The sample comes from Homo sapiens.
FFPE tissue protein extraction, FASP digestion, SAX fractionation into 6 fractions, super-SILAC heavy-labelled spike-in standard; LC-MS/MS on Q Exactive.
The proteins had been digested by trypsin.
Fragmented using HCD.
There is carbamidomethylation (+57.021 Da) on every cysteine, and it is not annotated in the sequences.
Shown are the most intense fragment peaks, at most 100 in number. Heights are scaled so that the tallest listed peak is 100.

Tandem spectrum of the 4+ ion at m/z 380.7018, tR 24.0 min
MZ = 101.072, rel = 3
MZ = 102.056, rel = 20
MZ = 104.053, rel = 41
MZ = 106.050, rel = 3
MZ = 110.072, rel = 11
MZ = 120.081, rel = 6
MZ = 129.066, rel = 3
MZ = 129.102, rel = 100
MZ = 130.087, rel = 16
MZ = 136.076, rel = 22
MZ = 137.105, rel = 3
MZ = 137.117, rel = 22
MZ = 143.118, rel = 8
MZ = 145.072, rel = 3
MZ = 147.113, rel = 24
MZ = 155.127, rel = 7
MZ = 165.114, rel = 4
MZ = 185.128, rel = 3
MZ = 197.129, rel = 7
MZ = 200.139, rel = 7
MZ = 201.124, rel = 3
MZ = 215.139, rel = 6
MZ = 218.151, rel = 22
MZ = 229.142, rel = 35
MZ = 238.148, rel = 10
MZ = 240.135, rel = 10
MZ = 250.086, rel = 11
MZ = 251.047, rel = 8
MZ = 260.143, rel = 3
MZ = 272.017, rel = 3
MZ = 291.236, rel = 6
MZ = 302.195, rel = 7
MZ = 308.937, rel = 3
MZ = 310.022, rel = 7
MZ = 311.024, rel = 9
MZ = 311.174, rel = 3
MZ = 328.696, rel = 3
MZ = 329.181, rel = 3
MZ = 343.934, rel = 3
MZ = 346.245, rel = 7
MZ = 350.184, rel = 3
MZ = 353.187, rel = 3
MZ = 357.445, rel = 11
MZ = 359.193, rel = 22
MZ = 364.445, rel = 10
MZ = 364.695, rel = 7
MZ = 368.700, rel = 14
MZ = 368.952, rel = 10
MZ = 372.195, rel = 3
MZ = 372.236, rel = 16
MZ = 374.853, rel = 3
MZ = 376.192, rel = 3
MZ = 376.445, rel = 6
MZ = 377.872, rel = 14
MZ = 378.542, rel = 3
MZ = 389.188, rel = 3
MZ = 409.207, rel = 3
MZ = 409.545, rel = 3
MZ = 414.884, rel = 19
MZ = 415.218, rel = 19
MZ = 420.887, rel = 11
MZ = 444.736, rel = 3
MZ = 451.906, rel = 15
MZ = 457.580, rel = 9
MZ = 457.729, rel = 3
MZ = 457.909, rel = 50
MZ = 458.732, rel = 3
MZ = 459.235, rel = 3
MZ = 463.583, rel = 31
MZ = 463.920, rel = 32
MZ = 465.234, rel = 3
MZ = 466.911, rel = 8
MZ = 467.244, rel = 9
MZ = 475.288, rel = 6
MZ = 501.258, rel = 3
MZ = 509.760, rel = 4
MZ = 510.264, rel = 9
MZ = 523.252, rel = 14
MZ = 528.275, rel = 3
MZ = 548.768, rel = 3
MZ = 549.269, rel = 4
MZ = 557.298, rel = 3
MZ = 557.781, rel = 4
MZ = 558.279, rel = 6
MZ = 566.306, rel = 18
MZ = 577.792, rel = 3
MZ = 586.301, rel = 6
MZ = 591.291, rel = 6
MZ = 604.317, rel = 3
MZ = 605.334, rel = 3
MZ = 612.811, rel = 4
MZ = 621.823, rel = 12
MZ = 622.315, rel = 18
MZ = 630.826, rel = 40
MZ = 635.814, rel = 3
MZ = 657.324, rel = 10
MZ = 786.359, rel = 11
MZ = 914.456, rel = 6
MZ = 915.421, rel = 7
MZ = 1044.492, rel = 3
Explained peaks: 147.11 is y1, 218.15 is y2, 346.25 is y3, 475.29 is y4, 238.15 is y4++, 509.76 is y8++, 566.31 is y9++, 377.87 is y9+++, 630.83 is y10++, 420.89 is y10+++, 463.58 is y11+++, 260.14 is b2, 389.19 is b3, 458.73 is b7++, 523.25 is b8++, 129.10 is y1-H2O, 130.09 is y1-NH3, 200.14 is y2-H2O, 201.12 is y2-NH3, 165.11 is y3-NH3++, 229.14 is y4-H2O++, 557.30 is y9-H2O++, 621.82 is y10-H2O++, 622.32 is y10-NH3++, 376.45 is parent-NH3++++, 311.17 is int(EKA-H2O), 329.18 is int(EKA), 528.28 is int(ELRE), 102.06 is immonium E, 104.05 is immonium M, 459.24 is b7++ iso1, 463.92 is y11+++ iso1
Peptide: MKELREEEEKAK
Reliability: firm
Lower-ranked matches: -
Molecular formula: C63H110N18O23S
Monoisotopic mass: 1518.7712 Da
Mass error: +4.5 ppm
Intensity explained: 50%
Bonds covered: 9 of 11
Protein: Zinc finger matrin-type protein 2 (ZMAT2, Q96NC0)
Position in protein: 146-157
Neutral mass: 1518.778 Da
Order taken from the database: R5-E7